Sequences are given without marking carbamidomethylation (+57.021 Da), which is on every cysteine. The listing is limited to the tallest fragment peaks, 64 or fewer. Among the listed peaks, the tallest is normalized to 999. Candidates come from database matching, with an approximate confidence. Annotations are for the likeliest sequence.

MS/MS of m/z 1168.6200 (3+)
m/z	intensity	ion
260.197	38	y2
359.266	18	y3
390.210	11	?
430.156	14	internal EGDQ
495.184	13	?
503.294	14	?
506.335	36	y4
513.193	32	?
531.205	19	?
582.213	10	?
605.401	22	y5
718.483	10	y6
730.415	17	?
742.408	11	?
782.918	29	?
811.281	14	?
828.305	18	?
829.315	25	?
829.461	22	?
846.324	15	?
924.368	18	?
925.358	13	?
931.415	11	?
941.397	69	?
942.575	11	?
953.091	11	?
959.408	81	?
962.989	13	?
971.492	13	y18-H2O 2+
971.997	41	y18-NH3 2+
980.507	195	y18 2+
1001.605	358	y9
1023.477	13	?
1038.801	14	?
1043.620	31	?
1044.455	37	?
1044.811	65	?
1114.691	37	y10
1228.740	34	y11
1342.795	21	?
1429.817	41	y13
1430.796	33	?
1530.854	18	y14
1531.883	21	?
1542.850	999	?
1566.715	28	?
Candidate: [Carbamyl]-KGWKEGTKITFPKEGDQTSNNIPADIVFVLK
Conf.: very likely
Modifications: carbamylation on the N-terminus | Molecular formula: C159H251N41O48 | Precursor error: -2.2 ppm | Matched intensity: 33% | Protein: DnaJ homolog subfamily B member 1 (DNAJB1, P25685) | Organism: Homo sapiens

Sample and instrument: Species of origin: Homo sapiens. The sample: material: glioblastoma cell line cells. The experiment used HCD for fragmentation.